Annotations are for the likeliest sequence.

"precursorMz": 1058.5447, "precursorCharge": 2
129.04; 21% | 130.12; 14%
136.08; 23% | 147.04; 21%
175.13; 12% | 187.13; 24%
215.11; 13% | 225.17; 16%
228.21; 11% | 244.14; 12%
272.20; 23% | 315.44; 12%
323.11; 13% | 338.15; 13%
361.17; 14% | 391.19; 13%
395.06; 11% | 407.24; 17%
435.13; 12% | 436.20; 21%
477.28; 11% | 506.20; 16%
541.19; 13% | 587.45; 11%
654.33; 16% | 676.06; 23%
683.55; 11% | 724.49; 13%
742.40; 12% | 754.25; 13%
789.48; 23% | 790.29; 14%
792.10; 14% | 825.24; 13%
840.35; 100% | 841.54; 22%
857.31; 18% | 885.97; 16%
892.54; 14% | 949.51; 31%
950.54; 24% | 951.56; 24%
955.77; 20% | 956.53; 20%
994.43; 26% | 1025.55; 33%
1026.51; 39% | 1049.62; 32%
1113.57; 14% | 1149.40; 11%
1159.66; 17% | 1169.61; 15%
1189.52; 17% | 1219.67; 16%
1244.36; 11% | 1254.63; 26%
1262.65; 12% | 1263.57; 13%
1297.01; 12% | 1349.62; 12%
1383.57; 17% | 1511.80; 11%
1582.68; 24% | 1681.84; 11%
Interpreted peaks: {"147.04": "y1", "361.17": "y3", "724.49": "y6", "1254.63": "y11", "1383.57": "y12", "1511.80": "y13", "1582.68": "y14", "792.10": "y14++", "1681.84": "y15", "215.11": "b2", "272.20": "b3", "435.13": "b4", "129.04": "y1-H2O", "587.45": "b6-H2O", "187.13": "a2", "244.14": "a3", "407.24": "a4", "506.20": "a5", "1049.62": "precursor-H2O++", "136.08": "immonium Y"}
Proposed peptides:
1. TLGYVAQEGESEKYSLTLK (prob. 99%)
Elemental formula: C94H150N22O33
Calculated mass: 2115.0736 Da
Bonds covered: 10 of 18
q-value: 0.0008
Stretches of unproven order: T1-L2, G9-K13, Y14-L16, T17-L18

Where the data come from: The protein sample was treated with trypsin for digestion. Fragmentation: HCD; instrument: Orbitrap Fusion. Fragment m/z values are accurate only to about 0.5.